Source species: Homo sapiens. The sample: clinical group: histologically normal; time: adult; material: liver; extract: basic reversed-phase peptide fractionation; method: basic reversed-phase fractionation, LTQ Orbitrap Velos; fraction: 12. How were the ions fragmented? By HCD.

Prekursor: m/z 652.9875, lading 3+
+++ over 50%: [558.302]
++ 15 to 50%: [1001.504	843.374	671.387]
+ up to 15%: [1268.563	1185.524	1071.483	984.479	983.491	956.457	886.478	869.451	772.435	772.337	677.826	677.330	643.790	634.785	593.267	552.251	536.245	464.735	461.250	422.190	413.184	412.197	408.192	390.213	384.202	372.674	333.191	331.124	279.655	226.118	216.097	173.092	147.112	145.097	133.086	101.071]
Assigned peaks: imm Q (101.071) | a2 (145.097) | y1 (147.112) | b2 (173.092) | NT internal (216.097) | PAG internal (226.118) | y5++ (279.655) | DNT internal (331.124) | y2 (333.191) | y3 (390.213) | PAGW internal (412.197) | b8-H2O++ (413.184) | b8++ (422.190) | y4 (461.250) | b10++ (536.245) | b5 (552.251) | y5 (558.302) | b11++ (593.267) | b12-H2O++ (634.785) | b12++ (643.790) | y6 (671.387) | b7 (772.337) | y7 (772.435) | b8 (843.374) | y8-NH3 (869.451) | y8 (886.478) | b9 (956.457) | y9-H2O (983.491) | y9-NH3 (984.479) | y9 (1001.504) | b10 (1071.483) | b11 (1185.524) | b12-H2O (1268.563)
Candidate: TAQNHGYALDNTLPAGWK
Reliability: 99%
Elemental formula: C87H129N25O27 | Calculated mass: 1955.9490 Da | Organism: Homo sapiens